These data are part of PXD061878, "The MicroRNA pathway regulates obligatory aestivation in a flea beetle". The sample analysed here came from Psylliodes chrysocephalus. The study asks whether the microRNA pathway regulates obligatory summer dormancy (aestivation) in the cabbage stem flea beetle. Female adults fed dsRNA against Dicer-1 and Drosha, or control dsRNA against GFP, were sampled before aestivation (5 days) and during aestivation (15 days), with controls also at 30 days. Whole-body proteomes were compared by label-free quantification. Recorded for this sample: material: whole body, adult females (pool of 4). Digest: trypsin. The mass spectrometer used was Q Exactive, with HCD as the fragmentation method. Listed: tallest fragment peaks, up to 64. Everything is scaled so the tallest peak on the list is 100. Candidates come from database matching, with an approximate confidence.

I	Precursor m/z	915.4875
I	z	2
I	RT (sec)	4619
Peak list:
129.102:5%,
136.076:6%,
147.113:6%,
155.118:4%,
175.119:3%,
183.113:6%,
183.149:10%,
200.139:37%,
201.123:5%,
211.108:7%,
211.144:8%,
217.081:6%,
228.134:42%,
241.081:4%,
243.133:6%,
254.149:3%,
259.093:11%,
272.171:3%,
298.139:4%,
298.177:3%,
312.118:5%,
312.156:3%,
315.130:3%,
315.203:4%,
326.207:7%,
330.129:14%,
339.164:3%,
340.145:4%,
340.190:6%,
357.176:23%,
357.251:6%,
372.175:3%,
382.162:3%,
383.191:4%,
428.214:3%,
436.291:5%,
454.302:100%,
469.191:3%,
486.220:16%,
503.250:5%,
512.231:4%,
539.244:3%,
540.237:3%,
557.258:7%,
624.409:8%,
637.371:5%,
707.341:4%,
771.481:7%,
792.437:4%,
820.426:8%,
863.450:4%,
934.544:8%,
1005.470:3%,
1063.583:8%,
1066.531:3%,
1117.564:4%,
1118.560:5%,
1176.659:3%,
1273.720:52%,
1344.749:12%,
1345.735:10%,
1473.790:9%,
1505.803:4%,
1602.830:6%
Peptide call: NLEEAPIEYFGLPPLK
Estimated confidence: very high, 99%
Chemical formula: C87H132N18O25; Mass error: -0.4 ppm; Organism: Psylliodes chrysocephalus
Annotation: 454.302 -> y(4), 1273.720 -> y(11), 228.134 -> b(2), 200.139 -> a(2), 357.176 -> b(3), 486.220 -> b(4), 330.129 -> EEA internal, 1344.749 -> y(12), 259.093 -> EE internal, 183.149 -> PI-CO internal, 1473.790 -> y(13), 211.144 -> PI internal, 1063.583 -> y(9), 934.544 -> y(8), 624.409 -> y(6), 771.481 -> y(7), 557.258 -> b(5), 211.108 -> b(2)-NH3, 136.076 -> imm(Y), 147.113 -> y(1), 357.251 -> y(3), 1602.830 -> y(14), 243.133 -> LE internal, 312.118 -> EEA-H2O internal, 129.102 -> y(1)-H2O, 436.291 -> y(4)-H2O, 637.371 -> y(11)++, 503.250 -> PIEY internal, 241.081 -> EE-H2O internal, 707.341 -> PIEYFG internal, 340.145 -> b(3)-NH3, 298.139 -> EAP internal, 372.175 -> LEE internal, 539.244 -> b(5)-H2O, 339.164 -> b(3)-H2O, 469.191 -> b(4)-NH3, 1176.659 -> y(10), 540.237 -> b(5)-NH3